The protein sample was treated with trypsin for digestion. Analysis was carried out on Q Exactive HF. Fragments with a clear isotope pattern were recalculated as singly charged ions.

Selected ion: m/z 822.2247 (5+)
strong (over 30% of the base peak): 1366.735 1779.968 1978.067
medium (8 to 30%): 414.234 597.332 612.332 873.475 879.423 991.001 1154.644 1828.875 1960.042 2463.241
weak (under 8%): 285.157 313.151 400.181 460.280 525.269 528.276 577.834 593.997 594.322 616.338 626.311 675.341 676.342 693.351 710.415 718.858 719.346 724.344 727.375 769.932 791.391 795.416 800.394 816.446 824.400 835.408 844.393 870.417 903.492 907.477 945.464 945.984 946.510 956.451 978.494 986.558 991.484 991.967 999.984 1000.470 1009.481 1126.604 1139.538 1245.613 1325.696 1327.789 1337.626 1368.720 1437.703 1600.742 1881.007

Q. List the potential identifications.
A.
- VGQDKFFKEEEVYSAATSLPTPTSKPDPAIYLHALEK: almost certain, 99%

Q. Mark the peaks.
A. 460.28 (y4+) | 597.33 (y5+) | 710.42 (y6+) | 873.48 (y7+) | 986.56 (y8+) | 1154.64 (y10+) | 577.83 (y10++) | 1366.74 (y12+) | 1779.97 (y16+) | 594.00 (y16+++) | 1881.01 (y17+) | 1978.07 (y18+) | 285.16 (b3+) | 400.18 (b4+) | 528.28 (b5+) | 675.34 (b6+) | 1337.63 (b11+) | 718.86 (b12++) | 800.39 (b13++) | 879.42 (b15++) | 1828.88 (b16+) | 1960.04 (y18-H2O+) | 791.39 (b13-H2O++) | 870.42 (b15-H2O++) | 956.45 (b17-H2O++) | 999.98 (b18-H2O++) | 1000.47 (b18-NH3++) | 414.23 (int(PTSK)) | 612.33 (int(PTPTSK)) | 626.31 (int(PTSKPD))

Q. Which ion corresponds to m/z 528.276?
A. The ion observed at m/z 528.276 is b5+. It represents the first 5 residues (VGQDK), charge 1+.

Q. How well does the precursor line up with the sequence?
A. The deviation from the calculated m/z of 822.2250 is -0.4 ppm.

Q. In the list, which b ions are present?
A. b3, b4, b5, b6, b11, b12, b13, b15 and b16.